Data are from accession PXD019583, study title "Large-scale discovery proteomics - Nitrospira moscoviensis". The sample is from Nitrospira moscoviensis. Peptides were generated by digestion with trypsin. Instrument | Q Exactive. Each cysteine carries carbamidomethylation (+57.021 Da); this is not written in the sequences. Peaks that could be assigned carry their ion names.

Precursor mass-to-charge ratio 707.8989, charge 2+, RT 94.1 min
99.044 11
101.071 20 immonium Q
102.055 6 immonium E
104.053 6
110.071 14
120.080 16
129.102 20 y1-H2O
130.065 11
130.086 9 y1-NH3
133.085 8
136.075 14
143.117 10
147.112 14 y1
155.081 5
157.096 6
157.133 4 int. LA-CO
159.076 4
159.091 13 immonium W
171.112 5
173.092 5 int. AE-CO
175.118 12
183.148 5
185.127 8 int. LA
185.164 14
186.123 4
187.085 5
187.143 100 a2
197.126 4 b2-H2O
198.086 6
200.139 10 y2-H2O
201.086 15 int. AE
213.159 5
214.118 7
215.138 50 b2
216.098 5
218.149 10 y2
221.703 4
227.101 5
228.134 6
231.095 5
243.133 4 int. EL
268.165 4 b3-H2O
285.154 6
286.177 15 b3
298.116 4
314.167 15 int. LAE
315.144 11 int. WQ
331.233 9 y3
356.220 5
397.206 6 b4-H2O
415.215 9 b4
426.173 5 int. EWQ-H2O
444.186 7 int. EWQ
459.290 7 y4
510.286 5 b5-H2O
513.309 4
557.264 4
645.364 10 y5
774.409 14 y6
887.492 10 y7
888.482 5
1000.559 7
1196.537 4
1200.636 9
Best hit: TLAELIEWQIAK 99%
Mass error: -2.5 ppm
Cleavages seen: 10 of 11
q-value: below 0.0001
Taxon: Nitrospira moscoviensis
Measured neutral mass: 1413.783 Da